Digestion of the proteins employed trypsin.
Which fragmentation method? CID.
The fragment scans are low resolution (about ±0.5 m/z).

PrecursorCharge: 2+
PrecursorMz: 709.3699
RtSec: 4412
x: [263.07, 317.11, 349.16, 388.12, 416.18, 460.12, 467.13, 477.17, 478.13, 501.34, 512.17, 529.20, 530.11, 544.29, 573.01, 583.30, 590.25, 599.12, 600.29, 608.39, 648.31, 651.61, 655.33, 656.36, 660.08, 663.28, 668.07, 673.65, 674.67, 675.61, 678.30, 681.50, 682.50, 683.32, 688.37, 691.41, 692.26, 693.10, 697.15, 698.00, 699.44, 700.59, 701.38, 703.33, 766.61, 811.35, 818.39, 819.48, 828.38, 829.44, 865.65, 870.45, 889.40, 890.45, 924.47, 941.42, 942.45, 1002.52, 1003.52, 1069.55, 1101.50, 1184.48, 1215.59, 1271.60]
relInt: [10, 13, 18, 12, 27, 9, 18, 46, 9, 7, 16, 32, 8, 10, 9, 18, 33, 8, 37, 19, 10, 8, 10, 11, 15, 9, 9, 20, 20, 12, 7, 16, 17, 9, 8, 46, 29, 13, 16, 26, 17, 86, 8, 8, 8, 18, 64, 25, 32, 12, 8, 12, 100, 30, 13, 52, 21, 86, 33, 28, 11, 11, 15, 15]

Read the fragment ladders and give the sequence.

Precursor m/z 709.3699, charge 2+, neutral mass 1416.725 Da.

y ions read from the C-terminal end; the starting point is water plus a proton (19.018):
y ion 349.16: +330.14 = a gap (residues unknown)
y ion 477.17: +128.01 = K/Q
y ion 590.25: +113.08 = L/I
y ion 703.33: +113.08 = L/I
y ion 818.39: +115.06 = D
y ion 889.40: +71.01 = A
y ion 1002.52: +113.12 = L/I
y ion 1101.50: +98.98 = V
y ion 1215.59: +114.09 = N
End of the y ladder to MH+: 202.14 = a gap that fits A + M, or D + S, or T + T (order open)

Stepping through the b ions from the N-terminus, beginning from a proton (1.007):
b ion 317.11: +316.10 = a gap that fits C(+57.02) + R (order open)
b ion 416.18: +99.07 = V
b ion 529.20: +113.02 = L/I
b ion 600.29: +71.09 = A
b ion 828.38: +228.09 = a gap that fits D + L/I, or E + V, or M + P, or N + N (order open)
b ion 941.42: +113.04 = L/I
b ion 1069.55: +128.13 = K/Q
b ion 1184.48: +114.93 = D
b ion 1271.60: +87.12 = S
How far from the last b ion to MH+ minus water? 128.12 = K/Q

From these steps alone: [gap 202.14]NVLADLL(K/Q)DS(K/Q). Leu and Ile weigh the same, so both are written L.

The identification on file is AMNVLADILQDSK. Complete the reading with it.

- AM: calculated 202.078, observed 202.14
The whole peptide comes to 1416.728 Da, against 1416.725 measured.

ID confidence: confident
Identified fragments: b3 at 317.11, y3 at 349.16, a4 at 388.12, b4 at 416.18, y4-NH3 at 460.12, y4 at 477.17, y4 13C at 478.13, a5 at 501.34, b5-NH3 at 512.17, b5 at 529.20, b5 13C at 530.11, b6-NH3 at 583.30, y5 at 590.25, b6 at 600.29, y11²⁺ at 608.39, precursor-H2O²⁺ at 700.59, y6 at 703.33, b8-NH3 at 811.35, y7 at 818.39, y7 13C at 819.48, b8 at 828.38, b8 13C at 829.44, y8 at 889.40, y8 13C at 890.45, b9-NH3 at 924.47, b9 at 941.42, b9 13C at 942.45, y9 at 1002.52, y9 13C at 1003.52, b10 at 1069.55, y10 at 1101.50, b11 at 1184.48, y11 at 1215.59, b12 at 1271.60